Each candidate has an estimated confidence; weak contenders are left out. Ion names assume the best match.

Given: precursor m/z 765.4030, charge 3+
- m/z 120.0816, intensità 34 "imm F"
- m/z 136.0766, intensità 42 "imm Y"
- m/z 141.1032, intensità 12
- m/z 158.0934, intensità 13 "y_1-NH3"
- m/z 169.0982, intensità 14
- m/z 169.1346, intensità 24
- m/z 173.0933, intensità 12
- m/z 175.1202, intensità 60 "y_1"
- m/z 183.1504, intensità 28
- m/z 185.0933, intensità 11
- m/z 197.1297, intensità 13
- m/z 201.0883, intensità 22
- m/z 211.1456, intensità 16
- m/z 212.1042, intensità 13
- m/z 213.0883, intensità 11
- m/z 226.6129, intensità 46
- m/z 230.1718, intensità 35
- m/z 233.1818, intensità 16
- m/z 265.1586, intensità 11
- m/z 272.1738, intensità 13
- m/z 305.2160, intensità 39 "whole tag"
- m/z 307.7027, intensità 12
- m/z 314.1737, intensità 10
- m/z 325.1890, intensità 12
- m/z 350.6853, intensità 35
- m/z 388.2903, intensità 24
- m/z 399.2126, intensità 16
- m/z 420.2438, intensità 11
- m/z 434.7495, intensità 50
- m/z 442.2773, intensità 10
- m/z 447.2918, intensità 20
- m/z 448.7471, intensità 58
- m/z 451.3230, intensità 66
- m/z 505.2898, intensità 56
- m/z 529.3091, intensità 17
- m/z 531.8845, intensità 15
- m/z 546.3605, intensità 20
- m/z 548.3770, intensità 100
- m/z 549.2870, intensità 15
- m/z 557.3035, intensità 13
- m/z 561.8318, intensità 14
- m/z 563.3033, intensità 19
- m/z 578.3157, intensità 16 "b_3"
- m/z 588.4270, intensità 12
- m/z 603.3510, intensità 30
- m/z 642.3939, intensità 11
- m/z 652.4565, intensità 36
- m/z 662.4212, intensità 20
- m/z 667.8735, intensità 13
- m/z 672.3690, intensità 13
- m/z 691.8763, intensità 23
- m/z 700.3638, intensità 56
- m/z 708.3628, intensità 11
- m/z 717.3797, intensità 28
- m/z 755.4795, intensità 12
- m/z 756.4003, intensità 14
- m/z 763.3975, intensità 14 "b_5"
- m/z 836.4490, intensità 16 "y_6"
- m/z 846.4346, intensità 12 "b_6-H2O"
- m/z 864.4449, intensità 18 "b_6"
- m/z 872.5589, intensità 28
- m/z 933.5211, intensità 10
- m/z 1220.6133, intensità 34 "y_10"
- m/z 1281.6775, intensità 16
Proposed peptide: [+304.2071]-SGEGQTPIPATDTFLHYR 90%
Mods: a TMTpro tag on the N-terminus; Error: +9.1 ppm; Intensity explained: 20%; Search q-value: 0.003; From protein: Ral guanine nucleotide dissociation stimulator-like 3 (Rgl3, Q3UYI5); Position in protein: 44-61; Species: Mus musculus; Neutral mass: 2293.187 Da; Residues whose order the peaks leave open: S1-E3, G4-Q5, P7-I8, P9-D12, T13-Y17

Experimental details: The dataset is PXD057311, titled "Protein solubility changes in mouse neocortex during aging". Taxon: Mus musculus. The study examines how protein solubility changes in mouse neocortex during aging, profiling the insoluble proteome (insolubilome) as a readout of proteostasis. Neocortex tissue fractions from mice of different ages were labelled with 18-plex TMT, pooled and fractionated, so every run contains all conditions. The sample: run type: fraction series; material: neocortex; fraction: basic pH fraction 64. The protein sample was treated with trypsin for digestion. The mass spectrometer used was Orbitrap Exploris 480, with HCD as the fragmentation method.